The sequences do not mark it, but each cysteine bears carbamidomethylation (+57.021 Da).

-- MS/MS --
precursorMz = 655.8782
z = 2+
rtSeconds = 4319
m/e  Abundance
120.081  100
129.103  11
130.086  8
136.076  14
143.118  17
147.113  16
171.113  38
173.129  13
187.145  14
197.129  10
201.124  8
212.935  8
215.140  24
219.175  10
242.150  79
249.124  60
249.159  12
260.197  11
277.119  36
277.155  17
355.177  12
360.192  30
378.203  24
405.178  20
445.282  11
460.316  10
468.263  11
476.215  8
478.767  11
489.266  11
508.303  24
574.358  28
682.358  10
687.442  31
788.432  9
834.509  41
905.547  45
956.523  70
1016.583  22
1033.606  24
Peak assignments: 242.150 b3+, 956.523 y8+, 171.113 b2+, 143.118 a2+, 147.113 y1+, 355.177 int PAW, 478.767 y8++, 129.103 y1-H2O+, 489.266 y4+, 468.263 int LPAW, 682.358 int PAWIVD, 788.432 y6+, 130.086 y1-NH3+
Shortlist:
- GIALPAWIVDQK (prob. 0.99)
Theoretical neutral mass: 1309.7394 Da | Error: +1.8 ppm | Share of listed intensity explained: 32% | Bond coverage: 6 of 11 | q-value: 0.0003 | Protein match: Translocation protein SEC63 homolog (sec63, Q6DGY6) | Position in protein: 176-187 | Taxon: Danio rerio | Measured neutral mass: 1309.742 Da | Specificity: one end was not made by the enzyme | Order not fixed by the main ion series: G1-I2, P5-A6, W7-I8, V9-Q11

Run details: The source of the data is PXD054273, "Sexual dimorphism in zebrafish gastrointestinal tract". Sample origin: Danio rerio. Label-free proteomics of the zebrafish gastrointestinal tract to identify proteins underlying sexual dimorphism in digestion, absorption and drug metabolism. The sample: material: gastrointestinal tract. Enzymatic digestion was performed using trypsin. Precursors were fragmented using HCD; instrument: Q Exactive HF.